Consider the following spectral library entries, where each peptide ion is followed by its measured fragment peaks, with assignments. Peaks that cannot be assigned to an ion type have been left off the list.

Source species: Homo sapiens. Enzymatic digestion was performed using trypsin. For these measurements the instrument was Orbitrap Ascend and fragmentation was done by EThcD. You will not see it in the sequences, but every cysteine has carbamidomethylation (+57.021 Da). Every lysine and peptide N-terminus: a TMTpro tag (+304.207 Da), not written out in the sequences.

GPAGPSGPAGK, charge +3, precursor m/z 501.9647
pico 338.719 intens. 33 y4^2+
pico 362.237 intens. 4 b1
pico 367.229 intens. 17 y5^2+
pico 451.320 intens. 22 y1
pico 459.273 intens. 6 y7^2+
pico 476.315 intens. 23 c2
pico 487.783 intens. 5 y8^2+
pico 492.322 intens. 5 z2
pico 495.961 intens. 9 p-18^3+
pico 508.341 intens. 54 y2
pico 530.326 intens. 14 b3
pico 547.352 intens. 100 c3
pico 563.359 intens. 20 z3
pico 579.377 intens. 18 y3
pico 587.347 intens. 30 b4
pico 676.431 intens. 41 y4
pico 701.426 intens. 11 c5
pico 771.433 intens. 19 b6
pico 788.458 intens. 50 c6
pico 804.467 intens. 9 z6
pico 820.481 intens. 4 y6
pico 828.453 intens. 70 b7
pico 942.531 intens. 53 c8
pico 957.534 intens. 9 y8-17
pico 958.539 intens. 90 z8
pico 974.557 intens. 6 y8
pico 1013.569 intens. 33 c9
pico 1029.574 intens. 20 z9
pico 1069.584 intens. 6 c10-1
pico 1070.591 intens. 43 c10
Estimated confidence: 0.99

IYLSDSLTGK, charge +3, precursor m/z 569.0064
pico 435.326 intens. 38 c1
pico 451.321 intens. 35 y1
pico 508.342 intens. 100 y2
pico 563.002 intens. 42 p-18^3+
pico 593.371 intens. 28 z3
pico 598.390 intens. 60 c2
pico 609.390 intens. 89 y3
pico 711.471 intens. 49 c3
pico 798.503 intens. 57 c4
pico 809.505 intens. 22 y5
pico 896.511 intens. 26 b5
pico 913.532 intens. 46 c5
pico 965.527 intens. 25 b6-18
pico 983.540 intens. 22 b6
pico 995.544 intens. 56 z7
pico 1000.564 intens. 37 c6
pico 1108.631 intens. 27 z8
pico 1113.648 intens. 59 c7
pico 1214.696 intens. 23 c8
pico 1215.694 intens. 26 c8 M+1
pico 1271.706 intens. 79 c9
Estimated confidence: 0.99